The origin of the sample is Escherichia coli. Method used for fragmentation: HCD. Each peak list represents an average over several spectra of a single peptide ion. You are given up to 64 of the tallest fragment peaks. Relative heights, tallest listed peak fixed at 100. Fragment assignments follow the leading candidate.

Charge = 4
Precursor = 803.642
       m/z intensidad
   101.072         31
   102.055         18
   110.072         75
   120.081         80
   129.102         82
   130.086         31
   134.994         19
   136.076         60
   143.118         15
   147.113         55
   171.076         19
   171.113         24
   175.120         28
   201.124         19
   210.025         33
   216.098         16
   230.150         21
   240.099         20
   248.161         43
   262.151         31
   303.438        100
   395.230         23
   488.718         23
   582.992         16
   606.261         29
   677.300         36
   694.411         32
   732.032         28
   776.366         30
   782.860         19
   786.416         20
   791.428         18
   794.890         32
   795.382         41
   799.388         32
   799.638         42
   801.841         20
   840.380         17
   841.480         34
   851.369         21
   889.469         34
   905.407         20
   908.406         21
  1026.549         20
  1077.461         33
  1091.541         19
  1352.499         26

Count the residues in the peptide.
It has 28 residues.

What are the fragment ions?
Q immonium: 101.072
E immonium: 102.055
H immonium: 110.072
F immonium: 120.081
y1-H2O: 129.102
y1-NH3: 130.086
internal AV-CO: 143.118
y1: 147.113
internal AV: 171.113
y2-H2O: 230.150
b2: 240.099
y2: 248.161
y3: 395.230
y15+++: 582.992
b5: 606.261
b6: 677.300
y6: 694.411
b7: 776.366
precursor-NH3++++: 799.388
precursor-NH3++++ iso1: 799.638
b14++: 801.841
y7: 841.480
b15++: 851.369
b8: 905.407
y9: 1026.549
b10: 1077.461
b12: 1352.499

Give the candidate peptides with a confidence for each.
Q(-17.03)QTQHAVEGDC(+57.02)DIHVLKQDGQFSVLFTK 99%

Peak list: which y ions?
y1, y2, y3, y6, y7, y9 and y15.

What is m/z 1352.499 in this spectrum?
The peak at m/z 1352.499 is assigned to b12, which represents the first 12 residues (QQTQHAVEGDCD), charge 1+.

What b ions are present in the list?
b2, b5, b6, b7, b8, b10, b12, b14 and b15.